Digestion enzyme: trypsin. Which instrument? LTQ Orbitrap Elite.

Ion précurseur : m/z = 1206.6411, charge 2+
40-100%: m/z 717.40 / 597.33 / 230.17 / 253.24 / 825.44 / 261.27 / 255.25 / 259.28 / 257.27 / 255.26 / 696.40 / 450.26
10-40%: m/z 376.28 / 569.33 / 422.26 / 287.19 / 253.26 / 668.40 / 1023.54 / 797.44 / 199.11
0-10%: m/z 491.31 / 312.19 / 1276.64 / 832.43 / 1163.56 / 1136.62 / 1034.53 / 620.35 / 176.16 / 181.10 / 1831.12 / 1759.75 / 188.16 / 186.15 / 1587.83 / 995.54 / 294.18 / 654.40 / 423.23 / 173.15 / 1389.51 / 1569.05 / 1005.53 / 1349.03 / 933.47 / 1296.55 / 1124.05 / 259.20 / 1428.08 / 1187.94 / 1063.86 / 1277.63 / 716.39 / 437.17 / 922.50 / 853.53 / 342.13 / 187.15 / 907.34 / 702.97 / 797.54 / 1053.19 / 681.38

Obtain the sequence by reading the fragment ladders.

The precursor at m/z 1206.6411 with charge 2+ has a neutral mass of 2411.268 Da.

We read the y series from the C-terminus, starting from water plus a proton (19.018):
y1 376.28: +357.26 = K(+229.16)
y2 491.31: +115.03 = D
y3 620.35: +129.04 = E
y4 717.40: +97.05 = P
y5 832.43: +115.03 = D
y6 933.47: +101.04 = T
y7 1034.53: +101.06 = T
y8 1163.56: +129.03 = E
y9 1276.64: +113.08 = L/I
y 1587.83: +311.19 = an unassigned stretch
Going from the last y ion to the whole peptide (MH+): 824.44 = an unassigned stretch

For the b series, read from the N-terminus and start from a proton (1.007):
b1 287.19: +286.18 = G with the terminal +229.16
b2 450.26: +163.07 = Y
b3 597.33: +147.07 = F
b4 696.40: +99.07 = V
b5 825.44: +129.04 = E
b6 922.50: +97.06 = P
b7 1023.54: +101.04 = T
b8 1136.62: +113.08 = L/I

Assigned peptide (tmt)-GYFVEPTIIETTDPEDK(tmt), theoretical mass 2411.251 Da. Note that the steps do not separate L from I.

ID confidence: very likely
Annotated peaks: internal-PT-H2O (181.10), internal-PT (199.11), intact tag (230.17), a1 (259.20), b1 (287.19), internal-PTI-H2O (294.18), internal-PTI (312.19), internal-DPE (342.13), y1 (376.28), a2 (422.26), b2 (450.26), y2 (491.31), a3 (569.33), b3 (597.33), y3 (620.35), a4 (668.40), b4 (696.40), y4 (717.40), a5 (797.44), b5 (825.44), y5 (832.43), b6 (922.50), y6 (933.47), a7 (995.54), b7-H2O (1005.53), b7 (1023.54), y7 (1034.53), b8 (1136.62), y8 (1163.56), y9 (1276.64), y12 (1587.83)